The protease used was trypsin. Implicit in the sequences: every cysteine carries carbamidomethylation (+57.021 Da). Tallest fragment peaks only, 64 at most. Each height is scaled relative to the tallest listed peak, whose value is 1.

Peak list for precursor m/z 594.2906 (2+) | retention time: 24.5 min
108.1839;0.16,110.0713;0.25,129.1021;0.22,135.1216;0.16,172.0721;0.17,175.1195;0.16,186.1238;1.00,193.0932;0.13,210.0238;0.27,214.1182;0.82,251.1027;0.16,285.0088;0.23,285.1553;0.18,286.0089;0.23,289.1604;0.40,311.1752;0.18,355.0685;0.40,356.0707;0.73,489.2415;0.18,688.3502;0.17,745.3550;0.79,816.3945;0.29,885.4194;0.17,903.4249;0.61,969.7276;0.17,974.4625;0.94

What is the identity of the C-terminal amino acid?
Residue: arginine (R).

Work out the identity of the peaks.
172.0721	int. GGG
175.1195	y1
186.1238	a2
214.1182	b2
285.1553	b3
289.1604	y3
745.3550	y9
816.3945	y10
885.4194	y11-H2O
903.4249	y11
974.4625	y12

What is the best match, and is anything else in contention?
NVASAGGGIGDGGR
Confidence: almost certain

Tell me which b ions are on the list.
b2 and b3.

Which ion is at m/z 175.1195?
m/z: 175.1195 | Ion: y1 | Description: the last residue (R), charge 1+

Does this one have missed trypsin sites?
No, none.